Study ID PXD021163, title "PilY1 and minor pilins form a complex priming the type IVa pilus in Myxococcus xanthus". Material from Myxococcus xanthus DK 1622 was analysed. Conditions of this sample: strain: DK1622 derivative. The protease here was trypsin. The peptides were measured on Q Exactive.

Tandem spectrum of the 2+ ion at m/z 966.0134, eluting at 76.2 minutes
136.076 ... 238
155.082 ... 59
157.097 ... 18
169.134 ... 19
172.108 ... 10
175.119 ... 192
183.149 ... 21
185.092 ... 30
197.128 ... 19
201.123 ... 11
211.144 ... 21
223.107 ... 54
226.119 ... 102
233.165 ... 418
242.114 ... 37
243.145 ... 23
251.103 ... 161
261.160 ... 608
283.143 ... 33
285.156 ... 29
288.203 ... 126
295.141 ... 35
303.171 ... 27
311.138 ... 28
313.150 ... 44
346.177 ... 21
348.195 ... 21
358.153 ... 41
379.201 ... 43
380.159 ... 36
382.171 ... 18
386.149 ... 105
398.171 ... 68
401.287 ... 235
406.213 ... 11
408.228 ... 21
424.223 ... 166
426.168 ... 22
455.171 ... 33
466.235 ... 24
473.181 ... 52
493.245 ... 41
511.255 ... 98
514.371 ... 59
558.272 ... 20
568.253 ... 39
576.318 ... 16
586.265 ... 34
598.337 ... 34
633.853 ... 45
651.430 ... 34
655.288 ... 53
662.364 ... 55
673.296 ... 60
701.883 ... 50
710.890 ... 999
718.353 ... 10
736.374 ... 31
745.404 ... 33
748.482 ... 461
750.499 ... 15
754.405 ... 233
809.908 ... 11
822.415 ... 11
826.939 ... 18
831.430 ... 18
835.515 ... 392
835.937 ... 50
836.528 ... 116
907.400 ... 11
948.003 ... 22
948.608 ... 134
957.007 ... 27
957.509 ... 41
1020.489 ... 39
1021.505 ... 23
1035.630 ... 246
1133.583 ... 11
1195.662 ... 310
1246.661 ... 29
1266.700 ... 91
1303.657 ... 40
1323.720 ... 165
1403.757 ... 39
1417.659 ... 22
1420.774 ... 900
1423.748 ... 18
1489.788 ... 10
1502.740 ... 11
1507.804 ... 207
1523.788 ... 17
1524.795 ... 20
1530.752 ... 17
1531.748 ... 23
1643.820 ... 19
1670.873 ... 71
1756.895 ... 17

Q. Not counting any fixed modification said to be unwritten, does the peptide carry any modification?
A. Yes, the peptide has carbamidomethylation on C8.

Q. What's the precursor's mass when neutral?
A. 1930.012 Da, i.e. (m/z − 1.00728) × 2.

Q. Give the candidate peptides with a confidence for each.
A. LFYSPGAC(+57.02)SLSPHIILR
Estimated probability: 99%

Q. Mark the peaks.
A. 136.076 = immonium Y; 155.082 = internal PG; 157.097 = internal SP-CO; 175.119 = y1; 185.092 = internal SP; 201.123 = internal SL; 223.107 = internal YS-CO; 226.119 = internal PGA; 233.165 = a2; 242.114 = internal SPG; 251.103 = internal YS; 261.160 = b2; 283.143 = internal FY-CO; 288.203 = y2; 311.138 = internal FY; 313.150 = internal SPGA; 380.159 = internal FYS-H2O; 386.149 = internal PGAC(+57.02); 398.171 = internal FYS; 401.287 = y3; 406.213 = b3-H2O; 424.223 = b3; 473.181 = internal PGAC(+57.02)S; 493.245 = b4-H2O; 511.255 = b4; 514.371 = y4; 586.265 = internal PGAC(+57.02)SL; 598.337 = y10++; 633.853 = y11++; 651.430 = y5; 662.364 = y12++; 701.883 = y13-H2O++; 710.890 = y13++; 718.353 = b7-H2O; 736.374 = b7; 745.404 = y14-H2O++; 748.482 = y6; 754.405 = y14++; 822.415 = b15++; 826.939 = y15-H2O++; 835.515 = y7; 835.937 = y15++; 948.608 = y8; 957.007 = precursor-H2O++; 957.509 = precursor-NH3++; 1035.630 = y9; 1195.662 = y10; 1266.700 = y11; 1323.720 = y12; 1403.757 = y13-NH3; 1417.659 = b13; 1420.774 = y13; 1489.788 = y14-H2O; 1502.740 = a14; 1507.804 = y14; 1530.752 = b14; 1531.748 = b14 isotope; 1643.820 = b15; 1670.873 = y15; 1756.895 = b16

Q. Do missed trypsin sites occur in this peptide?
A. The peptide contains none.

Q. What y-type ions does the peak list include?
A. y1, y2, y3, y4, y5, y6, y7, y8, y9, y10, y11, y12, y13, y14 and y15.

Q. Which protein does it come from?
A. Glutathione S-transferase (gst, Q1CZB6), residues 3 to 19.